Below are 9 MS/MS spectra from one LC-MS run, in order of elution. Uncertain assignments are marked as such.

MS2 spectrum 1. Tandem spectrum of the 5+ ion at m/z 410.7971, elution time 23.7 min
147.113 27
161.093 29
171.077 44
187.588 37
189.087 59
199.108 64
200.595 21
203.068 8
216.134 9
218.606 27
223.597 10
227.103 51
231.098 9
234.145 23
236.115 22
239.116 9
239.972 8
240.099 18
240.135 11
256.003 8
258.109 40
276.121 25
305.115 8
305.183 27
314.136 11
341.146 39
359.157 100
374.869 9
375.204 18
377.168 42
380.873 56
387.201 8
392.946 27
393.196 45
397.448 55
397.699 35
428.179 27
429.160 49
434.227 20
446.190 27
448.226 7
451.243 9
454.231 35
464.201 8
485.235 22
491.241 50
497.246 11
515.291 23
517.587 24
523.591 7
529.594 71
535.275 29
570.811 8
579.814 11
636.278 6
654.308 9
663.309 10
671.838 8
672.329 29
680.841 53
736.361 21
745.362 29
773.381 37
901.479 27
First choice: unidentified

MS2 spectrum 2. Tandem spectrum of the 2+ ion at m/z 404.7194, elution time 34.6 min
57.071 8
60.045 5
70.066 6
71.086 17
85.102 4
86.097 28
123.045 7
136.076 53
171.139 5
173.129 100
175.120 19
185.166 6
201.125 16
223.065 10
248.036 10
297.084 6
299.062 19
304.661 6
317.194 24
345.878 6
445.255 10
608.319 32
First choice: SLYQAAR [leaning, 65%]
Ions assigned:
57.071 8 unassigned
60.045 5 a1
70.066 6 unassigned
71.086 17 unassigned
85.102 4 unassigned
86.097 28 imm. L/I
123.045 7 unassigned
136.076 53 imm. Y
171.139 5 unassigned
173.129 100 a2
175.120 19 y1
185.166 6 unassigned
201.125 16 b2
223.065 10 unassigned
248.036 10 unassigned
297.084 6 unassigned
299.062 19 unassigned
304.661 6 y5^2+
317.194 24 y3
345.878 6 unassigned
445.255 10 y4
608.319 32 y5

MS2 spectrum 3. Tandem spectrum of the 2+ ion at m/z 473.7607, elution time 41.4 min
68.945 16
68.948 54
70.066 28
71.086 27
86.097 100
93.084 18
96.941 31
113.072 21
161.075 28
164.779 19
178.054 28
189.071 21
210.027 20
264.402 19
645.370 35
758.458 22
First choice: GMIDQVKR [fairly confident, 90%]
Explained intensity: 42%
Cleavages seen: 2 of 7
From protein: Large ribosomal subunit protein uL30m (At5g55140, A0A178U792)
Residues: 60-67
Ions assigned:
68.945 16 unassigned
68.948 54 unassigned
70.066 28 unassigned
71.086 27 unassigned
86.097 100 imm. L/I
93.084 18 unassigned
96.941 31 unassigned
113.072 21 unassigned
161.075 28 a2
164.779 19 unassigned
178.054 28 unassigned
189.071 21 b2
210.027 20 unassigned
264.402 19 unassigned
645.370 35 y5
758.458 22 y6

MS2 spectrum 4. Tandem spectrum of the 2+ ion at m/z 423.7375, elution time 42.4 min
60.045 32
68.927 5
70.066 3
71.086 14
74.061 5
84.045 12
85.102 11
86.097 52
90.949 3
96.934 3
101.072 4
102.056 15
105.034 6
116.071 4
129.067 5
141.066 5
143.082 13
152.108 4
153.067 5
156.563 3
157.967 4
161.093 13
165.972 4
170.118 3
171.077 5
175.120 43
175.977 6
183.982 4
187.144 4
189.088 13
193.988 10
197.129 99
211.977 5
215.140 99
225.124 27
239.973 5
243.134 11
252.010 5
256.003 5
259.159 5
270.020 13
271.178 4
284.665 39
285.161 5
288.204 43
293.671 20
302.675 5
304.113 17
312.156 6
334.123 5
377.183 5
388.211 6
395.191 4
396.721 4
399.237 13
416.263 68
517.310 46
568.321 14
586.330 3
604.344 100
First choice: ELSTQLR [fairly confident, 85%]
Explained intensity: 65%
Cleavages seen: 5 of 6
Ions assigned:
60.045 32 imm. S
68.927 5 unassigned
70.066 3 unassigned
71.086 14 unassigned
74.061 5 imm. T
84.045 12 imm. E-H2O
85.102 11 unassigned
86.097 52 imm. L/I
90.949 3 unassigned
96.934 3 unassigned
101.072 4 imm. Q
102.056 15 a1
105.034 6 unassigned
116.071 4 unassigned
129.067 5 unassigned
141.066 5 unassigned
143.082 13 unassigned
152.108 4 unassigned
153.067 5 unassigned
156.563 3 unassigned
157.967 4 unassigned
161.093 13 int ST-CO
165.972 4 unassigned
170.118 3 unassigned
171.077 5 int ST-H2O
175.120 43 y1
175.977 6 unassigned
183.982 4 unassigned
187.144 4 unassigned
189.088 13 int ST
193.988 10 unassigned
197.129 99 unassigned
211.977 5 unassigned
215.140 99 a2
225.124 27 b2-H2O
239.973 5 unassigned
243.134 11 b2
252.010 5 unassigned
256.003 5 unassigned
259.159 5 y4^2+
270.020 13 unassigned
271.178 4 y2-NH3
284.665 39 unassigned
285.161 5 unassigned
288.204 43 y2
293.671 20 y5-H2O^2+
302.675 5 y5^2+
304.113 17 unassigned
312.156 6 b3-H2O
334.123 5 unassigned
377.183 5 unassigned
388.211 6 unassigned
395.191 4 unassigned
396.721 4 unassigned
399.237 13 y3-NH3
416.263 68 y3
517.310 46 y4
568.321 14 unassigned
586.330 3 y5-H2O
604.344 100 y5

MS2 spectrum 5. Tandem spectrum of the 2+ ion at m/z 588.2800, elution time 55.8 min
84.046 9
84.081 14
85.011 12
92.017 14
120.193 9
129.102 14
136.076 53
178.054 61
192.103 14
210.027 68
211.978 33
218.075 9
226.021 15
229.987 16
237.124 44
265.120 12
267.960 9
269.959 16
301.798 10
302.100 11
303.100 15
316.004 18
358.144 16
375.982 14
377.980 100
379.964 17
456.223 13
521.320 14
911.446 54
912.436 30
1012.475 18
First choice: YTGSMDAFRK [leaning, 70%]
Ions assigned:
84.046 9 unassigned
84.081 14 imm. K-NH3
85.011 12 unassigned
92.017 14 unassigned
120.193 9 unassigned
129.102 14 y1-H2O
136.076 53 imm. Y
178.054 61 unassigned
192.103 14 unassigned
210.027 68 unassigned
211.978 33 unassigned
218.075 9 unassigned
226.021 15 unassigned
229.987 16 unassigned
237.124 44 a2
265.120 12 b2
267.960 9 unassigned
269.959 16 unassigned
301.798 10 unassigned
302.100 11 unassigned
303.100 15 unassigned
316.004 18 unassigned
358.144 16 unassigned
375.982 14 unassigned
377.980 100 unassigned
379.964 17 unassigned
456.223 13 y8^2+
521.320 14 y4
911.446 54 y8
912.436 30 unassigned
1012.475 18 y9

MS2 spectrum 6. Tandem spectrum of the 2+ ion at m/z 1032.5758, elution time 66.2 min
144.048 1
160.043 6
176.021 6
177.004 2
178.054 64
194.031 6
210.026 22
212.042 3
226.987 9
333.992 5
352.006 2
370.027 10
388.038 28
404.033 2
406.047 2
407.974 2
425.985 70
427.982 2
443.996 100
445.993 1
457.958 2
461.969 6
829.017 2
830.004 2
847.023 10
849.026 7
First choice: unidentified

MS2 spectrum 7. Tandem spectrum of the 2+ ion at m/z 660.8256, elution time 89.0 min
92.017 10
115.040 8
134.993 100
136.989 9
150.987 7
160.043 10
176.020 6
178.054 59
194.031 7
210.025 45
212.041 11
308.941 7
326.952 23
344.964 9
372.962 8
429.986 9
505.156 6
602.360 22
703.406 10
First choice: (-17.03)-QYDDLTGEIRK [fairly confident, 85%]
Explained intensity: 11%
Cleavages seen: 3 of 10
Ions assigned:
92.017 10 unassigned
115.040 8 unassigned
134.993 100 unassigned
136.989 9 unassigned
150.987 7 unassigned
160.043 10 unassigned
176.020 6 unassigned
178.054 59 unassigned
194.031 7 unassigned
210.025 45 unassigned
212.041 11 unassigned
308.941 7 unassigned
326.952 23 unassigned
344.964 9 unassigned
372.962 8 unassigned
429.986 9 unassigned
505.156 6 b4
602.360 22 y5
703.406 10 y6

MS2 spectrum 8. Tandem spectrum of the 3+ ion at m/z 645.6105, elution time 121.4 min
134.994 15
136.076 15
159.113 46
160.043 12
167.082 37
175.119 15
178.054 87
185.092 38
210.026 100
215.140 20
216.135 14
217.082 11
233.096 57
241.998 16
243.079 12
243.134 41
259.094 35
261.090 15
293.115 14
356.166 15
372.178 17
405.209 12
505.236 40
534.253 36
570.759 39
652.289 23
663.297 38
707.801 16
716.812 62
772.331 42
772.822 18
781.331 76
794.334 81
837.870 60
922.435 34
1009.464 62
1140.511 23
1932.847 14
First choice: EMLEEYMSKMEETER [confident, 99%]
Explained intensity: 71%
Cleavages seen: 12 of 14
Ions assigned:
134.994 15 unassigned
136.076 15 imm. Y
159.113 46 unassigned
160.043 12 unassigned
167.082 37 unassigned
175.119 15 y1
178.054 87 unassigned
185.092 38 unassigned
210.026 100 unassigned
215.140 20 int LE-CO
216.135 14 int SK
217.082 11 unassigned
233.096 57 a2
241.998 16 unassigned
243.079 12 b2-H2O
243.134 41 int LE
259.094 35 int EE
261.090 15 b2
293.115 14 int EY
356.166 15 b3-H2O
372.178 17 int LEE
405.209 12 y3
505.236 40 y8^2+
534.253 36 y4
570.759 39 y9^2+
652.289 23 y10^2+
663.297 38 y5
707.801 16 y11-H2O^2+
716.812 62 y11^2+
772.331 42 y12-H2O^2+
772.822 18 y12-NH3^2+
781.331 76 y12^2+
794.334 81 y6
837.870 60 y13^2+
922.435 34 y7
1009.464 62 y8
1140.511 23 y9
1932.847 14 unassigned

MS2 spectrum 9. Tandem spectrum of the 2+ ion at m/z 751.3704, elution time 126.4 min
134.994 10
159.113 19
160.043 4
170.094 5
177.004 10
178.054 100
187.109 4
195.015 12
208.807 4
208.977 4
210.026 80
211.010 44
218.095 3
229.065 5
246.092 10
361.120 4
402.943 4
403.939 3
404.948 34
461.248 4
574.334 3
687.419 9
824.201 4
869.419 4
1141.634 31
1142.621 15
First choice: NMDPEEVLLNATR [fairly confident, 90%]
Explained intensity: 16%
Cleavages seen: 5 of 12
Ions assigned:
134.994 10 unassigned
159.113 19 unassigned
160.043 4 unassigned
170.094 5 unassigned
177.004 10 unassigned
178.054 100 unassigned
187.109 4 unassigned
195.015 12 unassigned
208.807 4 unassigned
208.977 4 unassigned
210.026 80 unassigned
211.010 44 unassigned
218.095 3 a2
229.065 5 b2-NH3
246.092 10 b2
361.120 4 b3
402.943 4 unassigned
403.939 3 unassigned
404.948 34 unassigned
461.248 4 y4
574.334 3 y5
687.419 9 y6
824.201 4 unassigned
869.419 4 unassigned
1141.634 31 y10
1142.621 15 unassigned

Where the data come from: Sample: Arabidopsis thaliana. The study defines the protein composition of the Arabidopsis mitochondrial ribosome. Mitoribosomes were immunopurified from flower mitochondria of an rPPR1-HA line under different KCl concentrations, in triplicate. Monosomes from wild-type cell-culture mitochondria were also separated on sucrose gradients. Recorded for this sample: material: purified mitochondria from flowers; dose: 100 mM KCl. Proteins were subjected to digestion with trypsin. Acquisition was done on Q Exactive.